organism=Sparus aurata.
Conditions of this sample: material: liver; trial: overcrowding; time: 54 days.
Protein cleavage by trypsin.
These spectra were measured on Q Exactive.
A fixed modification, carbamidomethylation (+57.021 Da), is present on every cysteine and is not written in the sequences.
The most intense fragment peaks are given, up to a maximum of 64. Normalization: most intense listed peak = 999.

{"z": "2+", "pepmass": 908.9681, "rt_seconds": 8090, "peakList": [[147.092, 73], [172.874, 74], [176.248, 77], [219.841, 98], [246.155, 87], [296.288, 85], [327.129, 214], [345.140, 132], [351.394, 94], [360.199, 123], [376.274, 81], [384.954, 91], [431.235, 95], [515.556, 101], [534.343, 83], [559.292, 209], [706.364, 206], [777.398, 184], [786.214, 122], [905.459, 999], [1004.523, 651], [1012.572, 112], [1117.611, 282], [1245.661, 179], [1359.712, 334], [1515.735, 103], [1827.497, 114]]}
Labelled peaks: 905.459 (y_10); 1004.523 (y_11); 1359.712 (y_14); 1117.611 (y_12); 327.129 (b_3-H2O); 559.292 (y_6); 706.364 (y_7); 777.398 (y_8); 1245.661 (y_13); 345.140 (b_3); 360.199 (y_3); 431.235 (y_4)
Call: ENTINQLVGAAFGAAGQR (prob. 0.50) / ENTLNQLVGAAFGAAGQR (prob. 0.50)
The sequence fits with Ile and with Leu.